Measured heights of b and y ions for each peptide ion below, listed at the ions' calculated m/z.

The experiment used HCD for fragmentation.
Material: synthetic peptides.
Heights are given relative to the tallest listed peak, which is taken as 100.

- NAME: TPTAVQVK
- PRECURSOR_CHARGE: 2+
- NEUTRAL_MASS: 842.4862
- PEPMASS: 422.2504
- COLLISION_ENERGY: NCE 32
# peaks
742.446; 13 = y7
645.393; 89 = y6
598.320; 2 = b6
544.345; 54 = y5
473.308; 28 = y4
470.261; 3 = b5
374.240; 14 = y3
371.727; 100 = y7(2+)
371.193; 3 = b4
323.200; 1 = y6(2+)
300.155; 2 = b3
272.676; 1 = y5(2+)
246.181; 16 = y2
199.108; 33 = b2
147.113; 16 = y1

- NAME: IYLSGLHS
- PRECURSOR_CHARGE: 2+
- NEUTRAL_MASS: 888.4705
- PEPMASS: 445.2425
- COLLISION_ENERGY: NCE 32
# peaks
776.394; 42 = y7
613.330; 77 = y6
534.292; 4 = b5
500.246; 48 = y5
413.214; 17 = y4
356.193; 7 = y3
277.155; 39 = b2
243.109; 100 = y2

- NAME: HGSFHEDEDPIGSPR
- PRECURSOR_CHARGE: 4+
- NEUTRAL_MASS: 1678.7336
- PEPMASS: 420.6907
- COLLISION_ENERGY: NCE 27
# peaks
1054.386; 6 = b9
695.290; 1 = b6
576.223; 19 = b10(2+)
566.247; 3 = b5
529.309; 4 = y5
527.697; 100 = b9(2+)
470.183; 8 = b8(2+)
429.188; 1 = b4
416.225; 79 = y4
405.662; 11 = b7(2+)
359.204; 2 = y3
348.148; 3 = b6(2+)
313.685; 1 = y6(2+)
283.627; 2 = b5(2+)
272.172; 4 = y2
175.119; 3 = y1

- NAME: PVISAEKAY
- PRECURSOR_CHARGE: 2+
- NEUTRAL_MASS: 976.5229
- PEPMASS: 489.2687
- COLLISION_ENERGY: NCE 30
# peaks
880.477; 16 = y8
796.456; 4 = b8
781.409; 79 = y7
725.419; 3 = b7
668.325; 45 = y6
597.324; 8 = b6
581.293; 11 = y5
510.256; 7 = y4
468.282; 2 = b5
398.732; 14 = b8(2+)
397.245; 4 = b4
381.213; 13 = y3
363.213; 2 = b7(2+)
310.213; 18 = b3
253.118; 10 = y2
197.128; 100 = b2
182.081; 11 = y1

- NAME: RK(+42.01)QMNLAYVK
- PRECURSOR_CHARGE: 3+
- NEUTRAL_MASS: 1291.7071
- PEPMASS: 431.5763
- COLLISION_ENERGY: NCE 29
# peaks
838.449; 2 = y7
813.440; 2 = b6
707.409; 19 = y6
700.356; 44 = b5
593.366; 22 = y5
586.313; 28 = b4
480.282; 48 = y4
455.272; 100 = b3
409.245; 35 = y3
407.224; 9 = b6(2+)
350.682; 4 = b5(2+)
327.214; 24 = b2
246.181; 22 = y2
228.140; 35 = b3(2+)
147.113; 41 = y1

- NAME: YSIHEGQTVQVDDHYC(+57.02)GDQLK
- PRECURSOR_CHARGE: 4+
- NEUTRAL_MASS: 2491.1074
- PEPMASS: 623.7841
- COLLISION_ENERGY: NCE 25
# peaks
1020.457; 2 = y8
1015.484; 5 = b9
916.416; 30 = b8
883.398; 5 = y7
839.380; 9 = y14(2+)
815.368; 15 = b7
788.857; 23 = y13(2+)
777.022; 10 = y20(3+)
748.011; 5 = y19(3+)
739.322; 100 = y12(2+)
720.334; 6 = y6
710.317; 4 = y18(3+)
675.293; 48 = y11(2+)
630.288; 2 = b5
625.759; 19 = y10(2+)
572.275; 4 = b10(2+)
568.245; 10 = y9(2+)
560.304; 2 = y5
526.240; 6 = y13(3+)
510.732; 2 = y8(2+)
508.246; 4 = b9(2+)
501.246; 2 = b4
493.217; 5 = y12(3+)
458.712; 17 = b8(2+)
408.188; 5 = b7(2+)
388.255; 1 = y3
260.197; 2 = y2
251.103; 2 = b2
147.113; 5 = y1